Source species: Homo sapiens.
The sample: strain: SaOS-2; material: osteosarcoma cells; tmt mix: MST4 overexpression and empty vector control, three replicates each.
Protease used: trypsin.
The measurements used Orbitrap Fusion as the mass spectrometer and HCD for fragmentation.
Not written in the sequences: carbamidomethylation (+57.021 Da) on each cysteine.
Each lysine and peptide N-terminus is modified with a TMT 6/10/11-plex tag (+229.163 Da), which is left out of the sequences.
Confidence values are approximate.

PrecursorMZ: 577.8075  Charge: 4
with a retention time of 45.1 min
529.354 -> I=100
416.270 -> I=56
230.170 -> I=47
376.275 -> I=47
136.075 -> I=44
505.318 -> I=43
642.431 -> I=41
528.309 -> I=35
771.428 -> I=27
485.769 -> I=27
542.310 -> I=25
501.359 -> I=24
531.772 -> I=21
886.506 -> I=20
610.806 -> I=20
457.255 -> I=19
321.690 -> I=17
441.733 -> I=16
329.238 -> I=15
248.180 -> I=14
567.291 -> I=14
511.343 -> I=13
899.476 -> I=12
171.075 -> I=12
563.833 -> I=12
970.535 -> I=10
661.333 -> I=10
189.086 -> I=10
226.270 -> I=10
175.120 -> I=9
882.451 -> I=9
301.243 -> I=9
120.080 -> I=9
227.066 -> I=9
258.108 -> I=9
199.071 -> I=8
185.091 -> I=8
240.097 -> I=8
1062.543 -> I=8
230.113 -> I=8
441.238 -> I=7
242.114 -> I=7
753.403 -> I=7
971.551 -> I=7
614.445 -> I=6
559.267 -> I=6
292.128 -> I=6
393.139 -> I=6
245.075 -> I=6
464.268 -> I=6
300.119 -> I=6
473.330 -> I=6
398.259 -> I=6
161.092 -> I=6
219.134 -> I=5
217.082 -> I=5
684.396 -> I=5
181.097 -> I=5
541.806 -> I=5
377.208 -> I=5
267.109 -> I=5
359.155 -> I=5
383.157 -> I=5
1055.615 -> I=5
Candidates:
1. VSLLEDTTSAYQEHEK (confidence 0.99)
Modified residues: only the fixed ones
Molecular formula: C95[13C]8H164N22[15N]2O35
Bonds covered: 13 of 15
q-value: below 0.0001
Protein match: Nesprin-1 (SYNE1, Q8NF91)
Location: 4770-4785
Taxon: Homo sapiens
Neutral mass: 2307.201 Da
Explained peaks:
529.354 -> I=100 b3
416.270 -> I=56 b2
230.170 -> I=47 whole tag
376.275 -> I=47 y1
136.075 -> I=44 Y immonium
505.318 -> I=43 y2
642.431 -> I=41 b4
528.309 -> I=35 ?
771.428 -> I=27 ?
485.769 -> I=27 ?
542.310 -> I=25 ?
501.359 -> I=24 a3
531.772 -> I=21 y6^2
886.506 -> I=20 b6
610.806 -> I=20 y8^2
457.255 -> I=19 ?
321.690 -> I=17 y3^2
441.733 -> I=16 y5-NH3^2
329.238 -> I=15 b1
248.180 -> I=14 ?
567.291 -> I=14 y7^2
511.343 -> I=13 b3-H2O
899.476 -> I=12 y5
171.075 -> I=12 int(TS-H2O)
563.833 -> I=12 ?
970.535 -> I=10 ?
661.333 -> I=10 y9^2
189.086 -> I=10 int(TS)
226.270 -> I=10 ?
175.120 -> I=9 ?
882.451 -> I=9 y5-NH3
301.243 -> I=9 a1
120.080 -> I=9 ?
227.066 -> I=9 int(ED-H2O)
258.108 -> I=9 int(QE)
199.071 -> I=8 int(DT-H2O)
185.091 -> I=8 ?
240.097 -> I=8 int(QE-H2O)
1062.543 -> I=8 y6
230.113 -> I=8 int(QE-CO)
441.238 -> I=7 y5-H2O^2
242.114 -> I=7 ?
753.403 -> I=7 y4-H2O
971.551 -> I=7 ?
614.445 -> I=6 a4
559.267 -> I=6 ?
292.128 -> I=6 int(YQ)
393.139 -> I=6 ?
245.075 -> I=6 int(ED)
464.268 -> I=6 ?
300.119 -> I=6 ?
473.330 -> I=6 ?
398.259 -> I=6 b2-H2O
161.092 -> I=6 int(TS-CO)
219.134 -> I=5 ?
217.082 -> I=5 int(DT)
684.396 -> I=5 ?
181.097 -> I=5 ?
541.806 -> I=5 ?
377.208 -> I=5 y4-H2O^2
267.109 -> I=5 int(EH)
359.155 -> I=5 ?
383.157 -> I=5 ?
1055.615 -> I=5 ?